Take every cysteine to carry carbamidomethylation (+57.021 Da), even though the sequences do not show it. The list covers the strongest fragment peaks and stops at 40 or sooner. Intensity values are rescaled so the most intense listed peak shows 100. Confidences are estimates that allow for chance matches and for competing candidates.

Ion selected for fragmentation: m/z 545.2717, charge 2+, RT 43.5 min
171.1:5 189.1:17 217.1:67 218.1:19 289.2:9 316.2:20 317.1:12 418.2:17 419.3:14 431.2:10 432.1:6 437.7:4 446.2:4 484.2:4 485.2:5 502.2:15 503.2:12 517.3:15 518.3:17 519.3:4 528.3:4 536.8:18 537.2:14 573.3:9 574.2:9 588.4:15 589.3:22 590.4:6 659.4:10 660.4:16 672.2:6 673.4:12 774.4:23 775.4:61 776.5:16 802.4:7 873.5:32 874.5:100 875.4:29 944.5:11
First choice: SEVDAAVEAAK
ID confidence: 0.99
PTMs: none
Monoisotopic mass: 1088.5350 Da
Explained intensity: 40%
Bond coverage: 7 of 10
From protein: pyruvate dehydrogenase (acetyl-transferring) (AB1Y20_023430, A0AB34JG81)
Residues: 363-373
Organism: Prymnesium parvum
Measured neutral mass: 1088.529 Da
Matched peaks: 189.1 is a2, 217.1 is b2, 289.2 is y3, 316.2 is b3, 418.2 is y4, 431.2 is b4, 437.7 is y9++, 484.2 is b5-H2O, 485.2 is b5-NH3, 502.2 is b5, 517.3 is y5, 573.3 is b6, 588.4 is y6, 659.4 is y7, 672.2 is b7, 774.4 is y8, 873.5 is y9

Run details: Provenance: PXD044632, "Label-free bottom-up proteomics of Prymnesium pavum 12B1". The sample was taken from Prymnesium parvum. The digestion used trypsin. The spectra come from Orbitrap Fusion, and fragmentation was by CID. Fragment tolerance: 0.5 m/z.